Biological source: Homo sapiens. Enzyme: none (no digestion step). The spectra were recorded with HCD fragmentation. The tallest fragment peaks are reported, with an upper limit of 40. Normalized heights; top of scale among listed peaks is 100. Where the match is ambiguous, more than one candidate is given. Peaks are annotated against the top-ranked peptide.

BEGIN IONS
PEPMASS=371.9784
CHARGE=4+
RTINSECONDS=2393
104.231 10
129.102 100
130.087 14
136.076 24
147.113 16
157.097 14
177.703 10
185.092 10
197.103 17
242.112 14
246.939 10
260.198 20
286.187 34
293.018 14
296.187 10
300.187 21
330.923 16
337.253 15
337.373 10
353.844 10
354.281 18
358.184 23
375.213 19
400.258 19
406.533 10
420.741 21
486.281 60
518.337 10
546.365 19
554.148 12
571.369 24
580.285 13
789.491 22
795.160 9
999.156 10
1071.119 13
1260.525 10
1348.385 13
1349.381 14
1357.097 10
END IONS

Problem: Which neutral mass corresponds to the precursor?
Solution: First m/z − 1.00728, then × 4: 1483.884 Da.

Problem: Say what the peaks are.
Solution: {"y1-H2O": 129.102, "y1-NH3": 130.087, "y1": 147.113, "b2-NH3": 197.103, "y2": 260.198, "y9+++": 296.187, "b6++": 300.187, "b4": 358.184, "int. SAKL": 400.258, "b9++": 420.741, "b5": 486.281, "y5": 546.365, "y8": 789.491}

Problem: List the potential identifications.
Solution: {"GRSGKLPSGVSAKLK": "99%"}

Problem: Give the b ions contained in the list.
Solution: b4, b5, b6 and b9.

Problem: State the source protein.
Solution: RRP12-like protein (RRP12, Q5JTH9), residues 2 to 16.

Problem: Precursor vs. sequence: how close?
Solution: Error in ppm: +0.7 (calculated m/z 371.9781).

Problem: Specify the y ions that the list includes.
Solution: y1, y2, y5, y8 and y9.